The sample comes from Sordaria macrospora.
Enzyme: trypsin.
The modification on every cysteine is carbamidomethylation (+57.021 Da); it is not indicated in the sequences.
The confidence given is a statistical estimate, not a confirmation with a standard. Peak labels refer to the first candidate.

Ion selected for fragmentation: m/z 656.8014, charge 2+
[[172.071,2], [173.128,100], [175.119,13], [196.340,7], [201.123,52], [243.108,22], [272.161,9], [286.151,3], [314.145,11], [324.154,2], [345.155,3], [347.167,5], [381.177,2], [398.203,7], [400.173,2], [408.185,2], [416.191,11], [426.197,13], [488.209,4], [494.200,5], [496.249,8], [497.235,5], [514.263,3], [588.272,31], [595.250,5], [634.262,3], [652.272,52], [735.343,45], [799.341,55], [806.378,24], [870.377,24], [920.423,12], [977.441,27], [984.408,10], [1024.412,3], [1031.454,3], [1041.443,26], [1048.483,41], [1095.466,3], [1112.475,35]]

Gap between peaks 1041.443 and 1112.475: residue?
The residue mass of alanine (A) is 71.037, which matches the gap of 71.032.

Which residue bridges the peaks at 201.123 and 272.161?
Difference 71.038, in line with alanine (A) (residue mass 71.037).

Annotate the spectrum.
y1 175.12; y3 347.17; y4 494.20; y5 595.25; y6 652.27; y7 799.34; y7 2+ 400.17; y8 870.38; y10 1041.44; y11 1112.48; b2 201.12; b3 272.16; b6 514.26; y6-CH4SO 588.27; y6-H2O 634.26; y7-CH4SO 735.34; y8-CH4SO 806.38; y9-CH4SO 920.42; y10-CH4SO 977.44; y10-NH3 1024.41; y11-CH4SO 1048.48; b5-NH3 426.20; b6-H2O 496.25; b6-NH3 497.24; a2 173.13; int GN 172.07; int AGN 243.11; int AGNA 314.15

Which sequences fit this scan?
SIAGNAFGTM[Oxidation]GDR (secure)

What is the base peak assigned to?
The annotation at m/z 173.128 is a2, which stands for the first 2 residues (SI), charge 1+, minus CO.